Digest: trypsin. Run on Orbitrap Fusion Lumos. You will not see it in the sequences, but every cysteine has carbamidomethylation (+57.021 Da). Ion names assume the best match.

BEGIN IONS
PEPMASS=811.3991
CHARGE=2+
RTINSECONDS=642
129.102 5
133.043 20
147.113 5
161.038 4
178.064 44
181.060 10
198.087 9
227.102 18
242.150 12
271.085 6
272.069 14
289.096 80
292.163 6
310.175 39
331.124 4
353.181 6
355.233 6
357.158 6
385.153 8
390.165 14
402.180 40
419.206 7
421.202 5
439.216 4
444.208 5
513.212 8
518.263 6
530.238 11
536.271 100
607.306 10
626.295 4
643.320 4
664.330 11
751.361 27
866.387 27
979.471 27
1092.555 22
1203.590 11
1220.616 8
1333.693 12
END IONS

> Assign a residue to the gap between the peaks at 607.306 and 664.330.
Spacing 57.024 -> glycine (G), residue mass 57.021.

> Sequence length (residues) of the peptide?
Peptide length = 14 residues.

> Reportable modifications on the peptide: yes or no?
No, there is none to report.

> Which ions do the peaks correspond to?
129.10 (y1-H2O), 133.04 (a1), 147.11 (y1), 227.10 (internal PE), 242.15 (internal QL), 271.09 (b2-H2O), 272.07 (b2-NH3), 289.10 (b2), 292.16 (y2-H2O), 310.18 (y2), 331.12 (internal DSGA), 355.23 (internal LQL), 385.15 (b3-NH3), 390.17 (internal PEY), 402.18 (b3), 439.22 (y3), 513.21 (b4-NH3), 518.26 (y4-H2O), 530.24 (b4), 536.27 (y4), 607.31 (y5), 626.30 (b5-NH3), 643.32 (b5), 664.33 (y6), 751.36 (y7), 866.39 (y8), 979.47 (y9), 1092.56 (y10), 1203.59 (y11-NH3), 1220.62 (y11), 1333.69 (y12)

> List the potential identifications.
CQLQLLDSGAPEYK (99%)

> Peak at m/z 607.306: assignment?
m/z 607.306 represents y5, namely the last 5 residues (APEYK), charge 1+.

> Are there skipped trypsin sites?
The peptide contains none.